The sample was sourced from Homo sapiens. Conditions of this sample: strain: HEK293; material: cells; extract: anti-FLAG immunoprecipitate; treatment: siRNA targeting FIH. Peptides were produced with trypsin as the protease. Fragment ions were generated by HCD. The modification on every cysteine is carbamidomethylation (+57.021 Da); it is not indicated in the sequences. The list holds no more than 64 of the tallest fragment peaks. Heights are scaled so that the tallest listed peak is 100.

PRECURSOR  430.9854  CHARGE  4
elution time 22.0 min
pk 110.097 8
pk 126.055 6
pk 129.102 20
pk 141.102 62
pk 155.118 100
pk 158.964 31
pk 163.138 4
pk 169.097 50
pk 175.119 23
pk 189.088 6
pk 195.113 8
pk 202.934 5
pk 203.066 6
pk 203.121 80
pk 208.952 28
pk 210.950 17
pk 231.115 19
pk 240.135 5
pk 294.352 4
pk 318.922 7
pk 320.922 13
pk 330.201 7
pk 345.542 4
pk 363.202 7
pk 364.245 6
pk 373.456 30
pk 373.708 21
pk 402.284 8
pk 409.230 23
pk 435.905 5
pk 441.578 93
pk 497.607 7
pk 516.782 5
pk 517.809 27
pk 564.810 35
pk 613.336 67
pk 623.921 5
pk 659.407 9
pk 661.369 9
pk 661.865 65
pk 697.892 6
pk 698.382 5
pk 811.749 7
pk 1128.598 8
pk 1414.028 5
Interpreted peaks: 441.578 = y11(3+); 203.121 = a2; 613.336 = y10(2+); 661.865 = y11(2+); 141.102 = int. PA-CO; 169.097 = int. PA; 564.810 = y9(2+); 373.456 = y13(4+); 175.119 = y1; 409.230 = y10(3+); 373.708 = y13(4+) isotope; 231.115 = b2; 659.407 = y5; 1128.598 = y9; 195.113 = int. PP; 402.284 = y3; 497.607 = y13(3+); 330.201 = y5(2+); 363.202 = int. PAPP
Putative peptide: VMPAPPPKEN[Deamidated]AWVKR, 99%
Modified residues: deamidation on N10; Molecular formula: C79H125N21O20S; Intensity explained: 64%; Bonds covered: 7 of 14; Source protein: Eukaryotic translation initiation factor 4B (EIF4B, P23588); Position in protein: 473-487; Measured neutral mass: 1719.912 Da; Order not shown by the fragments: V1-M2, P3-A4, P7-N10, A11-W12, V13-K14